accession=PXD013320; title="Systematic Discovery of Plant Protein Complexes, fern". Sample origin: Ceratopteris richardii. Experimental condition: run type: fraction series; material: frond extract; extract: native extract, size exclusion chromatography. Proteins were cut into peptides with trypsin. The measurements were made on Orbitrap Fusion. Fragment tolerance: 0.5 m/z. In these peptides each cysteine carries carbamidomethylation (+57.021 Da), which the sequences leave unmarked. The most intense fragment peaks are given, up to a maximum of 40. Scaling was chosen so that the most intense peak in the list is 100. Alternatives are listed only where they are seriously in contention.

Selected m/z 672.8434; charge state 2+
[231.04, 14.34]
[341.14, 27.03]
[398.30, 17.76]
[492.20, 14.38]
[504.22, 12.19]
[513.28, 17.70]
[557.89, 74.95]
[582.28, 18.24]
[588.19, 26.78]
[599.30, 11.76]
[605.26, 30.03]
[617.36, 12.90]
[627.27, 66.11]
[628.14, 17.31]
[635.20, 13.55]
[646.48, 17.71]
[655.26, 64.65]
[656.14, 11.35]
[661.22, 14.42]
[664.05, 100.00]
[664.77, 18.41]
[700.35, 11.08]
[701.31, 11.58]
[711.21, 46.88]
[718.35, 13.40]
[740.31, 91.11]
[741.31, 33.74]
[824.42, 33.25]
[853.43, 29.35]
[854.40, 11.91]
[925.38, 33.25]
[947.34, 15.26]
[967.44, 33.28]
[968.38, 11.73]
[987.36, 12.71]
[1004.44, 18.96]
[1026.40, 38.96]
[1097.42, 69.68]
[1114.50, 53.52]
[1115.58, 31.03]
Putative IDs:
- TEFNLLNDGPPK 0.99
PTMs: none; Chemical formula: C60H93N15O20; Explained intensity: 67%; Backbone bonds with an ion: 8 of 11; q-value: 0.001; Protein match: TPM domain-containing protein (KP509_05G027600, A0A8T2USN3); Taxon: Ceratopteris richardii; Measured neutral mass: 1343.672 Da; Specificity: one end was not made by the enzyme; Residues the ladder does not order: T1-E2, P10-K12
Annotated peaks: b2 (231.04); y3 (341.14); y4 (398.30); b4 (492.20); y5 (513.28); y10 2+ (557.89); b5-NH3 (588.19); b5 (605.26); y6 (627.27); y6 iso1 (628.14); precursor-H2O 2+ (664.05); precursor-NH3 2+ (664.77); b6-H2O (700.35); b6-NH3 (701.31); b6 (718.35); y7 (740.31); y7 iso1 (741.31); y8 (853.43); y8 iso1 (854.40); b8 (947.34); y9 (967.44); y9 iso1 (968.38); b9-NH3 (987.36); b9 (1004.44); y10 (1114.50); y10 iso1 (1115.58)